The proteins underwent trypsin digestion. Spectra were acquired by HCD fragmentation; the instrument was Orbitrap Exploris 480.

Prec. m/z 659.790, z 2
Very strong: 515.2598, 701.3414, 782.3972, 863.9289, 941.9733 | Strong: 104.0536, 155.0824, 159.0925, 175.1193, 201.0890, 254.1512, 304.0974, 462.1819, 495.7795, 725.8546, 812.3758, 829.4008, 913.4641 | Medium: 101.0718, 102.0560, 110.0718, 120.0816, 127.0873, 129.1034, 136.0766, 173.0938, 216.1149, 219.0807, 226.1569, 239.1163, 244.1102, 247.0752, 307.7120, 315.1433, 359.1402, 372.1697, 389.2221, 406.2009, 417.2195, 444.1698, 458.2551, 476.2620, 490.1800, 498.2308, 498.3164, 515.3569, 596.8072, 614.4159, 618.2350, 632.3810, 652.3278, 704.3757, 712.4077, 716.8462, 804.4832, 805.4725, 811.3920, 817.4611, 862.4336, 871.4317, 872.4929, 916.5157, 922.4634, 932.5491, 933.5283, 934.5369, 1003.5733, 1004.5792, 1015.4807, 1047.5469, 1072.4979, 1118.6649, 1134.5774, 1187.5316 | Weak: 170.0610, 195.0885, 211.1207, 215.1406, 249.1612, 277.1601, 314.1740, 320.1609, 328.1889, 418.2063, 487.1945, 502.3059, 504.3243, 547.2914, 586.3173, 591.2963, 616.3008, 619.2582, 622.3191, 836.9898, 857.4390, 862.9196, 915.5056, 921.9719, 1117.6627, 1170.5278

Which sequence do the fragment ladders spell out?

Precursor (2+) at m/z 659.790: neutral mass 1317.565 Da.

y ladder (C-terminus first), start = water + proton (19.018):
y1 175.1193: +156.1015 = R
y3 418.2063: +243.0870 = a gap, perhaps D + Q, or E + N, or G + W
y4 515.2598: +97.0535 = P
y5 701.3414: +186.0816 = W
y6 829.4008: +128.0594 = Q
y7 1015.4807: +186.0799 = W
y8 1072.4979: +57.0172 = G
y9 1187.5316: +115.0337 = D
End of the y ladder to MH+: 131.04 = M

b ladder from the N-terminus, baseline proton = 1.007:
b2 247.0752: +246.0679 = a gap, perhaps D + M
b3 304.0974: +57.0222 = G
b4 490.1800: +186.0826 = W
b5 618.2350: +128.0550 = Q

Putting the steps together: MDGWQWP[243.0870 Da]R. This is not a full sequence.

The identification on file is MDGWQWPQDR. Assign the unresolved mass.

The gap of 243.0870 is QD, calculated 243.086.
Total: 1317.556 Da calculated, 1317.565 Da from the precursor.

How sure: secure, 99%
Explained peaks:
m/z 515.2598: y4
m/z 701.3414: y5
m/z 829.4008: y6
m/z 159.0925: immonium W
m/z 175.1193: y1
m/z 104.0536: immonium M
m/z 462.1819: a4
m/z 304.0974: b3
m/z 812.3758: y6-NH3
m/z 1072.4979: y8
m/z 247.0752: b2
m/z 1187.5316: y9
m/z 490.1800: b4
m/z 101.0718: immonium Q
m/z 498.2308: y4-NH3
m/z 1015.4807: y7
m/z 219.0807: a2
m/z 618.2350: b5
m/z 811.3920: y6-H2O
m/z 406.2009: y6-H2O++
m/z 372.1697: internal GWQ
m/z 418.2063: y3
m/z 487.1945: internal DGWQ